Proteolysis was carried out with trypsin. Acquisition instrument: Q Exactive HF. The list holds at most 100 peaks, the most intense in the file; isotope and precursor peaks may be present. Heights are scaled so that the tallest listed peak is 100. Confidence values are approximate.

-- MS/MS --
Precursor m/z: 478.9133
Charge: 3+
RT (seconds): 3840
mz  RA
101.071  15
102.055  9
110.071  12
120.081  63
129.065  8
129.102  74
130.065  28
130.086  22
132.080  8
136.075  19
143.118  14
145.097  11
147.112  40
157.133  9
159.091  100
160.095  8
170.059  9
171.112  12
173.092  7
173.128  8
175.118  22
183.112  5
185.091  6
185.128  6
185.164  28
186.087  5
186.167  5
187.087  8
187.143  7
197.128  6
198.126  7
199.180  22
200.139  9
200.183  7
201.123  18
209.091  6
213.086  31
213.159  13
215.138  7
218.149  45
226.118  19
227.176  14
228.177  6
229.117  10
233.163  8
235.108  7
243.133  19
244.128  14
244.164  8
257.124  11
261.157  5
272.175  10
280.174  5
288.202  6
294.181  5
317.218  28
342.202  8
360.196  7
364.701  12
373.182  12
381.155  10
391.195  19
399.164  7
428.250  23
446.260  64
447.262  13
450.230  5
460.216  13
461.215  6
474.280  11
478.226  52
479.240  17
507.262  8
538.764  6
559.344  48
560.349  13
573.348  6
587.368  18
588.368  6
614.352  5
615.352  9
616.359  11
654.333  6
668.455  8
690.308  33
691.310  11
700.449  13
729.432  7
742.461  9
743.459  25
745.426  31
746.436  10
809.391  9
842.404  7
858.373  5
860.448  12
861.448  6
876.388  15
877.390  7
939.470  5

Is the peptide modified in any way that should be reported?
Nope.

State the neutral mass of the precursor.
The calculation (m/z − 1.00728) × 3 returns 1433.718 Da.

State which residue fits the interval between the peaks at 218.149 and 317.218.
The gap equals 99.069 and corresponds to valine (V), which has a residue mass of 99.068.

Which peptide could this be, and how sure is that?
DKFSPDWIEVAK
Assignment confidence: 0.99
Next best: -

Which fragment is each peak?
{"159.091": "imm W", "129.102": "y_1-H2O", "446.260": "y_4", "120.081": "imm F", "559.344": "y_5", "218.149": "y_2", "147.112": "y_1", "690.308": "b_6", "213.086": "PD internal", "745.426": "y_6", "317.218": "y_3", "428.250": "y_4-H2O", "130.086": "y_1-NH3", "391.195": "b_3", "243.133": "IE internal", "226.118": "b_2-H2O", "201.123": "y_2-NH3", "876.388": "b_7", "143.118": "VA-CO internal", "244.128": "b_2", "460.216": "b_4-H2O", "447.262": "y_4 iso1", "560.349": "y_5 iso1", "171.112": "VA internal", "373.182": "b_3-H2O", "860.448": "y_7", "364.701": "y_6-NH3++", "691.310": "b_6 iso1", "746.436": "y_6 iso1", "229.117": "EV internal", "102.055": "imm E", "200.139": "y_2-H2O", "160.095": "imm W iso1", "342.202": "IEV internal", "215.138": "IE-CO internal", "235.108": "FS internal", "399.164": "PDW internal", "877.390": "b_7 iso1", "461.215": "b_4-H2O iso1", "861.448": "y_7 iso1", "185.091": "SP internal", "280.174": "y_5++", "858.373": "b_7-H2O"}

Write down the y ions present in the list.
y1, y2, y3, y4, y5, y6 and y7.